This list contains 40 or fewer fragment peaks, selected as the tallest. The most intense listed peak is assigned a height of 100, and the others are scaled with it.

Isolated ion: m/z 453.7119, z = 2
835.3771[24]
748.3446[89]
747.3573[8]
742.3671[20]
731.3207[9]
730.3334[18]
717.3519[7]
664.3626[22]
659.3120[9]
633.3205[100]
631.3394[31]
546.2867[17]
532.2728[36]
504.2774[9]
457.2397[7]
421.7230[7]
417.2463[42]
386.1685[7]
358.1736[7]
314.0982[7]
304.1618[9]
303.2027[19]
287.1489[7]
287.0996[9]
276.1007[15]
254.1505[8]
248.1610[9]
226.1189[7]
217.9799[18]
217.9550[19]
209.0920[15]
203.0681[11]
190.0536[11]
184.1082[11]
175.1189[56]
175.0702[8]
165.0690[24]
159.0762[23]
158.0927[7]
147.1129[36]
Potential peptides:
* ASDSELER (99%)
Modifications: none; Calculated mass: 905.4090 Da; Precursor error: +0.2 ppm; Matched intensity: 52%; Organism: Homo sapiens
Annotated peaks:
y1: 175.1189
y2: 304.1618
y3: 417.2463
y4: 546.2867
y5: 633.3205
y6: 748.3446
y7: 835.3771
b2: 159.0762
y1-NH3: 158.0927
y6-H2O: 730.3334
y6-NH3: 731.3207
SD-CO internal: 175.0702
SD internal: 203.0681

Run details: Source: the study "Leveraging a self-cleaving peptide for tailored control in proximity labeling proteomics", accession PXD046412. The sample was taken from Homo sapiens. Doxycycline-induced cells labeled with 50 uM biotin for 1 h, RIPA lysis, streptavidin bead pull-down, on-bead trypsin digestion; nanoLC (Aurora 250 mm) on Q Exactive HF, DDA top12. The sample: material: cells; extract: streptavidin pull-down of biotinylated proteins. The digesting enzyme was trypsin. Instrument of acquisition: Q Exactive HF. Peaks come from MaxQuant's processed lists, in which most multiply charged fragments are given as 1+.